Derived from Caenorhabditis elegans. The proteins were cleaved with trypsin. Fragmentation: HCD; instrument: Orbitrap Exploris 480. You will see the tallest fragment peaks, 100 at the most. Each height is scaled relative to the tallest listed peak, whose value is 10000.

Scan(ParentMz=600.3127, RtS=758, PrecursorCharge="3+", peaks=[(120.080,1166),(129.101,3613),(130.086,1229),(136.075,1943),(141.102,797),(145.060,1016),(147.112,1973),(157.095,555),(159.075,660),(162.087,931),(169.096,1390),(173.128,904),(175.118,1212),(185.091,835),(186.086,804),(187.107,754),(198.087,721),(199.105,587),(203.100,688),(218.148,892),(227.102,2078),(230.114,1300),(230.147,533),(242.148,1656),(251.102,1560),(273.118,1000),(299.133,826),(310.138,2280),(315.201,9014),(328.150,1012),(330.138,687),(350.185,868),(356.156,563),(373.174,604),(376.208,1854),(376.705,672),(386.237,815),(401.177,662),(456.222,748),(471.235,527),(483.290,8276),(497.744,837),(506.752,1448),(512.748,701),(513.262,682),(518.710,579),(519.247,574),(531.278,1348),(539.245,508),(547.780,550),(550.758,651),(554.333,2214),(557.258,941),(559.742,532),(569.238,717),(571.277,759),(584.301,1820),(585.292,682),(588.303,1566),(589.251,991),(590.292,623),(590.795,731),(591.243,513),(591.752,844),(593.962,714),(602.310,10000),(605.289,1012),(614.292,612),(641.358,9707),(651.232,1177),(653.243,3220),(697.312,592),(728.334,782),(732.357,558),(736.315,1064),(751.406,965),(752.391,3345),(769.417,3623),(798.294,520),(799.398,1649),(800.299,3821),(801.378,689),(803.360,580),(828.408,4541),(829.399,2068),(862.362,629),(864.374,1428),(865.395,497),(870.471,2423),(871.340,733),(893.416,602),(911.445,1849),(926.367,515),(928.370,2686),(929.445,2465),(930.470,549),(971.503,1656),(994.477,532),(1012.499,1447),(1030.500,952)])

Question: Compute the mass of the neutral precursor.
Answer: The expression (m/z − 1.00728) × 3 evaluates to 1797.916 Da.

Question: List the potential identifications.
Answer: KTETAAPETTQSAPAPAK
Probability correct: 99%

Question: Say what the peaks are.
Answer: {"y1-H2O": 129.101, "y1-NH3": 130.086, "int(AP-CO)": 141.102, "y1": 147.112, "int(SA)": 159.075, "int(AP)": 169.096, "int(TT-H2O)": 185.091, "int(PE-CO)": 199.105, "int(TT)": 203.100, "y2": 218.148, "int(PE)": 227.102, "int(TQ)": 230.114, "b2": 230.147, "y5++": 242.148, "int(PET-H2O)": 310.138, "y3": 315.201, "int(PET)": 328.150, "b7++": 350.185, "y8-H2O++": 376.208, "y4": 386.237, "b9-H2O++": 456.222, "y5": 483.290, "b10-H2O++": 506.752, "b5-H2O": 513.262, "b5": 531.278, "y6": 554.333, "int(PETTQ)": 557.258, "b6-H2O": 584.301, "b6-NH3": 585.292, "y12-NH3++": 590.795, "b6": 602.310, "b12-H2O++": 614.292, "y7": 641.358, "y8-H2O": 751.406, "y8-NH3": 752.391, "y8": 769.417, "b8": 828.408, "y9": 870.471, "b9-H2O": 911.445, "b9": 929.445, "y10": 971.503, "b10-H2O": 1012.499, "b10": 1030.500}